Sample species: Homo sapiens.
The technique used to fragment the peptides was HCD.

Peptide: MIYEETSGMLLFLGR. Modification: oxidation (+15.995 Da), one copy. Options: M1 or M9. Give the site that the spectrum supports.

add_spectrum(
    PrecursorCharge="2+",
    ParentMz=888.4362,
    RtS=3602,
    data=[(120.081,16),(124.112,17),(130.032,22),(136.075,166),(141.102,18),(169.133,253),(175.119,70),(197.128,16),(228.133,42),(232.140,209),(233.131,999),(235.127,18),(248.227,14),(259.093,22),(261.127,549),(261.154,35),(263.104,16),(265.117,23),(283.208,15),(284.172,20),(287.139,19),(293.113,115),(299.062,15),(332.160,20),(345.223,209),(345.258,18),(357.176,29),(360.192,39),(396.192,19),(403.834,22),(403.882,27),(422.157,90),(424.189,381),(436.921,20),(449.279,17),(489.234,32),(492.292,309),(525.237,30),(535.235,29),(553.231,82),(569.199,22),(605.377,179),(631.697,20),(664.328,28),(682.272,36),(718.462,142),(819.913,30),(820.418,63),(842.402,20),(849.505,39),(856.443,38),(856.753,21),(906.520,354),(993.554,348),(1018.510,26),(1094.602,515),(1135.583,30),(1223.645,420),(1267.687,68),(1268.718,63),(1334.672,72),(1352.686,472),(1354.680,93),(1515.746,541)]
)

Result: site M1, M(+15.99)IYEETSGMLLFLGR. The fragment evidence, b2 at 261.127, y10 at 1094.602 and y13 at 1515.746, agrees with M1 but not with M9.

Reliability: 0.99
Fragment assignments: y1 = 175.119, y2 = 232.140, y3 = 345.223, y4 = 492.292, y5 = 605.377, y6 = 718.462, y7 = 849.505, y8 = 906.520, y9 = 993.554, y10 = 1094.602, y11 = 1223.645, y12 = 1352.686, y13 = 1515.746, b2 = 261.127, b3 = 424.189, b4 = 553.231, b5 = 682.272, y12-H2O = 1334.672, b2-CH4SO = 197.128, b3-CH4SO = 360.192, b4-CH4SO = 489.234, a2 = 233.131, a3 = 396.192, a4 = 525.237, precursor-CH4SO^2 = 856.443, EE internal = 259.093, YE-CO internal = 265.117, YE internal = 293.113, YEE internal = 422.157, immonium F = 120.081, immonium Y = 136.075